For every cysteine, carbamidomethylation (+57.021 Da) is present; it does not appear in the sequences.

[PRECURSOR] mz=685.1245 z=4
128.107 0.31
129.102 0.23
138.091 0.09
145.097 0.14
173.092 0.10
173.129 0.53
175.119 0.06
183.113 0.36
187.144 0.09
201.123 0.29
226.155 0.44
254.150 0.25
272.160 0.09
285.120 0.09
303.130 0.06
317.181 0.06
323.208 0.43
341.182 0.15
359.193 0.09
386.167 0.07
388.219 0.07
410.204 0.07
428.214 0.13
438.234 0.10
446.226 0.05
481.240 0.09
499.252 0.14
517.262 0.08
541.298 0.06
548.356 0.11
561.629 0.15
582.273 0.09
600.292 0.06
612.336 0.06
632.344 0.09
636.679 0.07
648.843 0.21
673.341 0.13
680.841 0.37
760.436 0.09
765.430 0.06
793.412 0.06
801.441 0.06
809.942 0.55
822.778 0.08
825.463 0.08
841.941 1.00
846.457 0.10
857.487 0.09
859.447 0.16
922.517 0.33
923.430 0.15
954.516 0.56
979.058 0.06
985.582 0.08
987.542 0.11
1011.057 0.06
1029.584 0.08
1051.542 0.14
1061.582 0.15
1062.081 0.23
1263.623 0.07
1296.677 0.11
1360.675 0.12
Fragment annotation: y1 +R (175.12), y4 +PYM(+15.99) (582.27), y8 (1051.54), y10 +PD (1263.62), y11 +P (1360.68), y11²⁺ (680.84), y13²⁺ +PK (793.41), y14²⁺ +P (841.94), y14³⁺ (561.63), y16²⁺ +PK (954.52), y16³⁺ (636.68), y17²⁺ +I (1011.06), y18²⁺ +T (1061.58), y22³⁺ (822.78), y23³⁺ +A (846.46), b2 +VT (201.12), b3 +A (272.16), b4 +S (359.19), b5 +S (446.23), y7-CH4SO (859.45), y8-CH4SO (987.54), y11-CH4SO (1296.68), y11-CH4SO²⁺ (648.84), y14-CH4SO²⁺ (809.94), y16-CH4SO²⁺ (922.52), y17-CH4SO²⁺ (979.06), y18-CH4SO²⁺ (1029.58), b2-H2O (183.11), b3-H2O (254.15), b4-H2O (341.18), b5-H2O (428.21), a2 (173.13), internal TA-CO (145.10), internal TA (173.09), internal PK (226.16), internal ASSG (303.13), internal PKP (323.21), internal KPPD (438.23), internal PKPPK (548.36), internal PPKPPD (632.34), y18²⁺ 13C (1062.08)
Rank 1: VTASSGITIPKPPKPPDKPLMPYM(+15.99)R
How sure: fairly high, 90%
Next best: VTASSGITIPKPPKPPDKPLM(+15.99)PYMR - very low, 10%
The doubt is over which residue is modified.
Elemental formula: C124H205N31O34S2
Share of listed intensity explained: 78%
Bonds covered: 14 of 24
Stretches of unproven order: V1-T2, G6-I7, P10-K11, P13-K14, P16-D17, K18-M21, P22-M24

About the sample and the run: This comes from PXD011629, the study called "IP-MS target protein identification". Sample details: material: SDS-PAGE gel band of immunoprecipitate; treatment: immunoprecipitation with monoclonal antibody; extract: antibody pull-down, in-gel digest. Digestion of the proteins employed trypsin. Frag. method: HCD.